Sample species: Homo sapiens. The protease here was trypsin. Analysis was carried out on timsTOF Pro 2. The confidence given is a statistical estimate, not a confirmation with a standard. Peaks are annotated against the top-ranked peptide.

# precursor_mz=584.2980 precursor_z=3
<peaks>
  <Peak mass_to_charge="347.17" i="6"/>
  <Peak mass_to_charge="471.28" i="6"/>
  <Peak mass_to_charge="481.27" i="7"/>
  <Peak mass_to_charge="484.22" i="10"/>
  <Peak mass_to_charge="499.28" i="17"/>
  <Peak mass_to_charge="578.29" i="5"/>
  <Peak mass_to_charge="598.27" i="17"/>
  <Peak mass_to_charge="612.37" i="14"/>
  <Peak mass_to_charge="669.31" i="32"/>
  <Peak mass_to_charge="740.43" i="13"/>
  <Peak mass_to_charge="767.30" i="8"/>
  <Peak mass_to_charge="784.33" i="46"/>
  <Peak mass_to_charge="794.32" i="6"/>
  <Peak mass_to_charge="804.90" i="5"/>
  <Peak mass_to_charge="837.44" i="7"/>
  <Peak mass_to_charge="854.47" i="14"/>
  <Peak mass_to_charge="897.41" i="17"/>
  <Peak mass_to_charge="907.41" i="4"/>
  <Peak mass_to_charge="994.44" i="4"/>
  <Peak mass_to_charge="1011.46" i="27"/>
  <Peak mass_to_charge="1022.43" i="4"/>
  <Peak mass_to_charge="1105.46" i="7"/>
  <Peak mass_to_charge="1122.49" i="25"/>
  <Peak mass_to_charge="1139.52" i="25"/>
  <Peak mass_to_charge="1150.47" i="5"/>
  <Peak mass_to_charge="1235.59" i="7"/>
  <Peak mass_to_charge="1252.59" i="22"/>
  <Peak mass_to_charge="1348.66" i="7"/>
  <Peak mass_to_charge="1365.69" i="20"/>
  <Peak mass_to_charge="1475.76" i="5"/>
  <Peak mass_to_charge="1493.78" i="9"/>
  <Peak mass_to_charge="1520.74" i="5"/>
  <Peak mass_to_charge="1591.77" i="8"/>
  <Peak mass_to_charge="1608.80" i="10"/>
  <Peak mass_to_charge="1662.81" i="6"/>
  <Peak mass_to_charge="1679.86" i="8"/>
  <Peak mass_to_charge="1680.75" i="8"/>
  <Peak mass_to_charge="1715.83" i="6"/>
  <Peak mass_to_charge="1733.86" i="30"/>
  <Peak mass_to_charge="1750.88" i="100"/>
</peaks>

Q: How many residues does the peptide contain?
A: 16 residues in total.

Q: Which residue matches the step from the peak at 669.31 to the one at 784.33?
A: The separation is 115.02, consistent with aspartate (D) at residue mass 115.03.

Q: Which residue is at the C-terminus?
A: R, that is, arginine.

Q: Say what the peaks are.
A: 1750.88 p, 784.33 y7, 669.31 y6, 1011.46 y9, 1139.52 y10, 1122.49 y10-NH3, 1252.59 y11, 1365.69 y12, 897.41 y8, 499.28 b5, 598.27 y5, 612.37 b6, 854.47 b8, 740.43 b7, 484.22 y4, 1608.80 y14, 1493.78 y13, 1591.77 y14-NH3, 1679.86 y15, 767.30 y7-NH3, 1348.66 y12-NH3, 481.27 b5-H2O, 837.44 b8-NH3, 1662.81 y15-NH3, 347.17 y3, 804.90 y14^2, 1475.76 y13-H2O, 578.29 p-H2O^3, 994.44 y9-NH3

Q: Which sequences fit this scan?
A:
* AADKLIQNLDANHDGR - high, 99%

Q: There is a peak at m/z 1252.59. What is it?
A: m/z 1252.59 represents y11, namely the last 11 residues (IQNLDANHDGR), charge 1+.